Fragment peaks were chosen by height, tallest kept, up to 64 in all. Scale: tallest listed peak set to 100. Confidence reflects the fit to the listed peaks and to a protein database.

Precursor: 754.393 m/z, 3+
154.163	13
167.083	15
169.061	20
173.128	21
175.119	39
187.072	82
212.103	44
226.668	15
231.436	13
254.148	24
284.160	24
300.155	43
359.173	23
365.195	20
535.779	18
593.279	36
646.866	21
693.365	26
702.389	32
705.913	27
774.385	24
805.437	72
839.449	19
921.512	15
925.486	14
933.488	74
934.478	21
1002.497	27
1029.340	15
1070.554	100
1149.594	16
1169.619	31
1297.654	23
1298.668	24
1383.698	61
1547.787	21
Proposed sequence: EGLLTSLYSQVHQIVNNW(+3.99)R - probable
Mods: oxidation to kynurenine on W18 | Chemical formula: C100H157N29O31 | Bonds covered: 11 of 18 | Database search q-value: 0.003 | Precursor neutral mass: 2260.157 Da | Residues whose order the peaks leave open: E1-G2, L4-L7, Y8-S9, I14-V15
Annotated peaks: 169.061: b2-H2O, 175.119: y1, 187.072: b2, 300.155: b3, 365.195: y2, 535.779: y8²⁺, 593.279: y4, 774.385: y12²⁺, 805.437: y6, 933.488: y7, 1070.554: y8, 1169.619: y9, 1297.654: y10, 1298.668: y10 13C, 1547.787: y12

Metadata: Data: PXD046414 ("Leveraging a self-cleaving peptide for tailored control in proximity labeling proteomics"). Organism of origin: Homo sapiens. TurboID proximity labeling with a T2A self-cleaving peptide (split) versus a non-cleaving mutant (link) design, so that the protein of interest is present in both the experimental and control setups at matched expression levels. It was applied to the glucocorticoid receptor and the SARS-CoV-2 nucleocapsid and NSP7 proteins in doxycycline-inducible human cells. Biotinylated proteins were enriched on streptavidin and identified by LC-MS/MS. The sample: material: cells; extract: streptavidin pull-down of biotinylated proteins. Proteolytic enzyme: trypsin. Instrument of acquisition: Q Exactive HF. The software merged each recognised isotope cluster into one peak at charge 1.